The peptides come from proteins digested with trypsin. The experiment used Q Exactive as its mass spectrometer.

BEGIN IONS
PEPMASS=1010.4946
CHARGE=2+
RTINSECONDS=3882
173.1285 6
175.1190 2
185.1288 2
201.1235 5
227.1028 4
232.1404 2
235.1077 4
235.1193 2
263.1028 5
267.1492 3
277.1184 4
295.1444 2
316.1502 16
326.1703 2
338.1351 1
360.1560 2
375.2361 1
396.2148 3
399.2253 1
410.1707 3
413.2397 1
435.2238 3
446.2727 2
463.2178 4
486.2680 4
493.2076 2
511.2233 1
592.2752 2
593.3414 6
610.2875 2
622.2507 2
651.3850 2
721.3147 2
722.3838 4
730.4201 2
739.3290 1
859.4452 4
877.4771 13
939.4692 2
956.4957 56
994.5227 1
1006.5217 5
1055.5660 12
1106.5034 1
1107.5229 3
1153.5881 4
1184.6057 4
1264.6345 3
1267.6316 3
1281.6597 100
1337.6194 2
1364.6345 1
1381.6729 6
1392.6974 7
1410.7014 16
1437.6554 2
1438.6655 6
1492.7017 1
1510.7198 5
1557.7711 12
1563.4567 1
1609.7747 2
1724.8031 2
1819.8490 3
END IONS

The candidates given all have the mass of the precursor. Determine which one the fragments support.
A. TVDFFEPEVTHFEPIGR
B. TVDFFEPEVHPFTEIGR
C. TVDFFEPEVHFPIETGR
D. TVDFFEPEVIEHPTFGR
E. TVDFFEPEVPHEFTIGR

Answer: E (TVDFFEPEVPHEFTIGR). Matched ions (b and y): 14 for A, 15 for B, 14 for C, 14 for D and 17 for E.

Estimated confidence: 99%
Ions assigned: 173.1285 (a2) | 175.1190 (y1) | 201.1235 (b2) | 227.1028 (internal EP) | 232.1404 (y2) | 235.1077 (internal DF-CO) | 235.1193 (internal PH) | 263.1028 (internal DF) | 267.1492 (internal FF-CO) | 277.1184 (internal FE) | 295.1444 (internal FF) | 316.1502 (b3) | 326.1703 (internal PEV) | 410.1707 (internal DFF) | 435.2238 (a4) | 446.2727 (y4) | 463.2178 (b4) | 592.2752 (b5-H2O) | 593.3414 (y5) | 610.2875 (b5) | 721.3147 (b6-H2O) | 722.3838 (y6) | 739.3290 (b6) | 859.4452 (y7) | 939.4692 (y8-NH3) | 956.4957 (y8) | 1055.5660 (y9) | 1184.6057 (y10) | 1264.6345 (y11-NH3) | 1281.6597 (y11) | 1392.6974 (y12-H2O) | 1410.7014 (y12) | 1557.7711 (y13)